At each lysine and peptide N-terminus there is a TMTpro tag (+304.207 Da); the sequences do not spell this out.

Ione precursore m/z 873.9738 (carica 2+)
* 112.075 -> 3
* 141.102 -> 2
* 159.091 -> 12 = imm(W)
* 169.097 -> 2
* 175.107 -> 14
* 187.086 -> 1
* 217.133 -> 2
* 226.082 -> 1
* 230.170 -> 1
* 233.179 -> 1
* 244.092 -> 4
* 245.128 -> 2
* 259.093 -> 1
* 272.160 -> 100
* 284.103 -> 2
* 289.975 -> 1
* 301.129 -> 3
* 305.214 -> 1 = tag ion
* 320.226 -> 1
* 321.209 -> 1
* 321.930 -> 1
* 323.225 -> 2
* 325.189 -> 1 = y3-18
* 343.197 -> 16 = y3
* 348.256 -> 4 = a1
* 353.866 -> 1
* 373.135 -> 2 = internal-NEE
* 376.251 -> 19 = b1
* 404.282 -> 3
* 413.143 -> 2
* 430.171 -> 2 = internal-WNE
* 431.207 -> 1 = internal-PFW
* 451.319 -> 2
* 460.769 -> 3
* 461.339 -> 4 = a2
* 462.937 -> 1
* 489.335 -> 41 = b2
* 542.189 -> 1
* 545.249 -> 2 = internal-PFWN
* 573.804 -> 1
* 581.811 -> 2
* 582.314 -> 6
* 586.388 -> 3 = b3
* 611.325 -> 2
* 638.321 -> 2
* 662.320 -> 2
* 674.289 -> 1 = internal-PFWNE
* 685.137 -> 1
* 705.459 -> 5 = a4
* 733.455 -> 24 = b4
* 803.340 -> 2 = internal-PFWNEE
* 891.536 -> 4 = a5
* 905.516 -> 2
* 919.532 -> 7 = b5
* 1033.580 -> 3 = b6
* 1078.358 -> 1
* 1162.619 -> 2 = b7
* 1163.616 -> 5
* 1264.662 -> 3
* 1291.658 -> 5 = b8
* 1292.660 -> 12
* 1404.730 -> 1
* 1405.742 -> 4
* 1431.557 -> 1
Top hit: ALPFWNEEIVPQ
P(correct): 98%
Lower-ranked matches: none
PTMs: only the fixed ones; Calculated monoisotopic mass: 1745.9313 Da; Intensity explained: 44%; Bonds covered: 9 of 11; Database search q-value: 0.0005; Source protein: Phosphoglycerate mutase 1 (Pgam1, Q9DBJ1); Observed mass: 1745.933 Da; Order not shown by the fragments: V10-Q12

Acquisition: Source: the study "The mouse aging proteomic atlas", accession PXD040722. Species sampled: Mus musculus. Conditions of this sample: strain: C57BL/6J; genotype: wild type; mixed in run: ages 6, 15, 24 and 30 months. Enzyme: trypsin. The instrument in this experiment was Orbitrap Fusion Lumos.